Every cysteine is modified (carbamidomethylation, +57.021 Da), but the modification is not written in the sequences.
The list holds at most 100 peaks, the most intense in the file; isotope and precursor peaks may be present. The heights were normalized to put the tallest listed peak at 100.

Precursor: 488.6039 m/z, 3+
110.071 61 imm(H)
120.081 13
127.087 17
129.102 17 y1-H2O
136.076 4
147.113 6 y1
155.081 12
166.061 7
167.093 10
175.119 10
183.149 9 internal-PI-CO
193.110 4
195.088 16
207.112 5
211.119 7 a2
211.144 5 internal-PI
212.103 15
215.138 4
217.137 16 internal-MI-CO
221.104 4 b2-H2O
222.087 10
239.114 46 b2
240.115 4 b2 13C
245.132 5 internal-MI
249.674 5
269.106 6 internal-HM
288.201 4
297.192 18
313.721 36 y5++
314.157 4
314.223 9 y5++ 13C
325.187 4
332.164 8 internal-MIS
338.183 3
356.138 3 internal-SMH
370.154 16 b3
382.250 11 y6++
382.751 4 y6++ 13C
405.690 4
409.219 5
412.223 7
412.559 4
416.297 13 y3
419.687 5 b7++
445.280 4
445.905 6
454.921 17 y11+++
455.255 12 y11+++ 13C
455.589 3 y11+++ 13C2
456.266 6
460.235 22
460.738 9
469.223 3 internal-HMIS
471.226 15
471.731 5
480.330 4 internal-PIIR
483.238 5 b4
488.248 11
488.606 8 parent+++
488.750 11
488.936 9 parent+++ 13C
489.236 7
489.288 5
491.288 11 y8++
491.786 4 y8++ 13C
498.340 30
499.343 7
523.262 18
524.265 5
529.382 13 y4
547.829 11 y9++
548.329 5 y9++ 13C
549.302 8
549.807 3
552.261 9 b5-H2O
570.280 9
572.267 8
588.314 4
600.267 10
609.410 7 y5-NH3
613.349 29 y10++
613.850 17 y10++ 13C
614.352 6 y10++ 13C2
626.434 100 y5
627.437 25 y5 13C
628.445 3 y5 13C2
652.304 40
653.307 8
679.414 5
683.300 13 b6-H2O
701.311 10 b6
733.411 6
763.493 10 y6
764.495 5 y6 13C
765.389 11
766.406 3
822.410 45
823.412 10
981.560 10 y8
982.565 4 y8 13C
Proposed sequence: THMISMHPIIRK - 99%
PTMs: none
Mass error: -0.2 ppm
Explained intensity: 56%
Bonds covered: 9 of 11
Measured neutral mass: 1462.790 Da
Residues whose order the peaks leave open: S5-M6, I10-R11

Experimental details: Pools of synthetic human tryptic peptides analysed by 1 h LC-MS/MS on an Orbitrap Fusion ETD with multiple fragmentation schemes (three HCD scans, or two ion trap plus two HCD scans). Experimental condition: run type: standard. Fragmentation was done with HCD. Sample: chemically synthesised peptides.